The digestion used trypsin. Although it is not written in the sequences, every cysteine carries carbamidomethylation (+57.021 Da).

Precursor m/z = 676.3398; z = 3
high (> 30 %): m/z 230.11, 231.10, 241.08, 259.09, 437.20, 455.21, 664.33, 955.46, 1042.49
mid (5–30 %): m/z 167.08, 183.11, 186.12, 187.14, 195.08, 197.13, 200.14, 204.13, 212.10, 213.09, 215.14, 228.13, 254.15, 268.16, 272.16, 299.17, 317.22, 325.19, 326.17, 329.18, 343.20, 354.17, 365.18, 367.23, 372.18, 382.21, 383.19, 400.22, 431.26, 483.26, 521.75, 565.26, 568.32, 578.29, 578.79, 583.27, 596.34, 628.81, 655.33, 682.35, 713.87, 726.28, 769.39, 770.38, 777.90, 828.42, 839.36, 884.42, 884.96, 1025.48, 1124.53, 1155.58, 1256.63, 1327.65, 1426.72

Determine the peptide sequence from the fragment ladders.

The 3+ precursor ion, m/z 676.3398, has neutral mass 2025.998 Da.

y series, read from the C-terminus, beginning at water plus a proton (19.018):
y2 204.13: +185.11 = maybe G + K; order not shown
y3 317.22: +113.09 = L/I
y4 431.26: +114.04 = N
y5 568.32: +137.06 = H
y7 770.38: +202.06 = maybe A + M, or D + S; order not shown
y8 884.42: +114.04 = N
y9 955.46: +71.04 = A
y10 1042.49: +87.03 = S
y11 1155.58: +113.09 = L/I
y12 1256.63: +101.05 = T
y13 1327.65: +71.02 = A
y14 1426.72: +99.07 = V
Gap from the last y ion to MH+: 600.28 = an unassigned stretch

Reading the b ions from the N-terminus, with a proton (1.007) as the start:
b2 259.09: +258.08 = possibly E + E
b3 372.18: +113.09 = L/I

Between the cleavages of b 372.18 and y 1426.72, by the precursor mass: 229.11 = maybe Q + T; order not shown

That gives [gap 258.08]L[gap 229.11]VATLSAN[gap 202.06]HNL[gap 185.11]; these steps do not settle the rest. Read L as L or I.

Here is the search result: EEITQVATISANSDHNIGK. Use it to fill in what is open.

- EE: calculated 258.085, observed 258.08
- TQ: calculated 229.106, observed 229.11
- SD: calculated 202.059, observed 202.06
- GK: calculated 185.116, observed 185.11
Calculated mass 2025.997 Da; observed 2025.998 Da.

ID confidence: 99%
Annotation:
  1042.49 y10
  230.11 int(TQ)
  259.09 b2
  455.21 b4-18
  231.10 a2
  241.08 b2-18
  664.33 y13^2
  955.46 y9
  884.42 y8
  1327.65 y13
  568.32 y5
  204.13 y2
  1155.58 y11
  187.14 int(IT-28)
  1256.63 y12
  521.75 y10^2
  713.87 y14^2
  215.14 int(IT)
  770.38 y7
  354.17 b3-18
  431.26 y4
  769.39 y15-17^2
  329.18 int(TQV)
  628.81 y12^2
  578.79 y11^2 isotope
  828.42 y16^2
  578.29 y11^2
  682.35 b6-18
  197.13 int(IT-18)
  325.19 int(ITQ-18)
  400.22 int(TQVA)
  272.16 int(VAT)
  254.15 int(VAT-18)
  583.27 b5-18
  317.22 y3
  200.14 int(QV-28)
  1426.72 y14
  372.18 b3
  777.90 y15^2
  228.13 int(QV)
  343.20 int(ITQ)
  299.17 int(QVA)
  884.96 y17^2
  655.33 y13-18^2
  186.12 y2-18
  212.10 int(TQ-18)